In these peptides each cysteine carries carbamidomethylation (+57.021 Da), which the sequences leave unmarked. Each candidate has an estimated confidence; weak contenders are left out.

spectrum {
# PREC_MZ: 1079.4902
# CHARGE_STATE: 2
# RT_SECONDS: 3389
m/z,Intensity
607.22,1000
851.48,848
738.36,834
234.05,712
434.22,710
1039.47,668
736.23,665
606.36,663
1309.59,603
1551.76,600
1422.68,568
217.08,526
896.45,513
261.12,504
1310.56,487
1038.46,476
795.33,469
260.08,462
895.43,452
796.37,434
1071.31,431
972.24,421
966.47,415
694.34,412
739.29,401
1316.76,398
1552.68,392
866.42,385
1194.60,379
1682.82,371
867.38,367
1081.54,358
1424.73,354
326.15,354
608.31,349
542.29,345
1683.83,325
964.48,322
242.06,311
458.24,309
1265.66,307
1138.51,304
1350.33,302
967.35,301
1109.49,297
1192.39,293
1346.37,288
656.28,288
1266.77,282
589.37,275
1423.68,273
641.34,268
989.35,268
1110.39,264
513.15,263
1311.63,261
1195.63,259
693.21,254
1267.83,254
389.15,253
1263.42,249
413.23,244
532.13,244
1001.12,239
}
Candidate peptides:
  SEMKMEIDDLASNMETVSK: 99%
PTMs: none; Molecular formula: C87H148N22O35S3; Monoisotopic mass: 2156.9640 Da; Error: +0.9 ppm; Explained intensity: 42%; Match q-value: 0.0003; Residues whose order the peaks leave open: S1-E2, M3-K4, D9-L10, S12-N13, M14-E15, T16-V17, S18-K19
Labelled peaks: 607.22 = b5, 234.05 = y2, 434.22 = y4, 736.23 = b6, 1309.59 = y12, 1551.76 = y14, 1422.68 = y13, 217.08 = b2, 1310.56 = y12 isotope, 895.43 = y8, 966.47 = y9, 694.34 = y6, 1552.68 = y14 isotope, 1194.60 = y11, 1682.82 = y15, 608.31 = b5 isotope, 1683.83 = y15 isotope, 964.48 = b8, 458.24 = b4-H2O, 967.35 = y9 isotope, 1192.39 = b10, 1423.68 = y13 isotope, 1195.63 = y11 isotope, 1263.42 = b11

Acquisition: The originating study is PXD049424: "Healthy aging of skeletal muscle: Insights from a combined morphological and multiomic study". The sample was taken from Homo sapiens. Recorded for this sample: material: skeletal muscle biopsy; clinical group: healthy (no neuromuscular disorder); extract: whole tissue protein lysate, tryptic digest. Proteins were digested with trypsin. Tandem mass spectra were obtained on Orbitrap Fusion Lumos by means of HCD fragmentation. Fragment m/z values are accurate only to about 0.5.